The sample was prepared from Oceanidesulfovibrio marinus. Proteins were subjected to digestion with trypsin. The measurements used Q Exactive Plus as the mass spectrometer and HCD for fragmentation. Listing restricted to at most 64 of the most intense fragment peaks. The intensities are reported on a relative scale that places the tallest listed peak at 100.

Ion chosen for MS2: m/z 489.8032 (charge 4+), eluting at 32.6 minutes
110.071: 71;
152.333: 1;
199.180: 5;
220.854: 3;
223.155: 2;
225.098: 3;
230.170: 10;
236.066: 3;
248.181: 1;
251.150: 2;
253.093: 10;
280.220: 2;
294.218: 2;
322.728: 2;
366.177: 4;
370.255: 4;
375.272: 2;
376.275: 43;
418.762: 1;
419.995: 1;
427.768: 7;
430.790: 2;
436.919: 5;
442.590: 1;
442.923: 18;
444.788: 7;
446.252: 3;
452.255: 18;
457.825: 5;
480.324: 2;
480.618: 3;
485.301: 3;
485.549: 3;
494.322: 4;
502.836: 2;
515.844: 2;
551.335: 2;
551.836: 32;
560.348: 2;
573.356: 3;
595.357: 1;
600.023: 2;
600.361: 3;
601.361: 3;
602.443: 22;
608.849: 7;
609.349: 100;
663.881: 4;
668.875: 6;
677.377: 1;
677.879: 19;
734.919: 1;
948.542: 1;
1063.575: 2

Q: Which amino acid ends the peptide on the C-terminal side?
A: The residue is lysine (K).

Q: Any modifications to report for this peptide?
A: Yes, it is modified: a TMT 6/10/11-plex tag on the N-terminus, a TMT 6/10/11-plex tag on K1 and a TMT 6/10/11-plex tag on K11.

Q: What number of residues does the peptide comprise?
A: Residue count: 11.

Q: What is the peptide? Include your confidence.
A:
  [TMT6plex]-K[TMT6plex]GPFVDDHLIK[TMT6plex]: 0.99

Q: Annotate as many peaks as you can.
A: 376.275 -> y1, 602.443 -> y3, 370.255 -> y4^2+, 427.768 -> y5^2+, 294.218 -> b1^2+, 322.728 -> b2^2+, 444.788 -> b4^2+, 494.322 -> b5^2+, 551.836 -> b6^2+, 609.349 -> b7^2+, 677.879 -> b8^2+, 452.255 -> b8^3+, 418.762 -> y5-H2O^2+, 668.875 -> b8-H2O^2+, 485.301 -> precursor-H2O^4+, 485.549 -> precursor-NH3^4+, 223.155 -> internal HL-CO, 225.098 -> internal DH-CO, 251.150 -> internal HL, 253.093 -> internal DH, 366.177 -> internal DHL, 110.071 -> immonium H, 230.170 -> cleaved tag

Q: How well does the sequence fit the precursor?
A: The calculated value is m/z 489.8026, and the resulting error is +1.2 ppm.

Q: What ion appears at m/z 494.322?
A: What appears at m/z 494.322 is b5^2+, namely the first 5 residues (KGPFV), charge 2+.

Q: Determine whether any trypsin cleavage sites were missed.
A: 1 left uncut: after K1.

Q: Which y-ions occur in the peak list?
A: y1, y3, y4 and y5.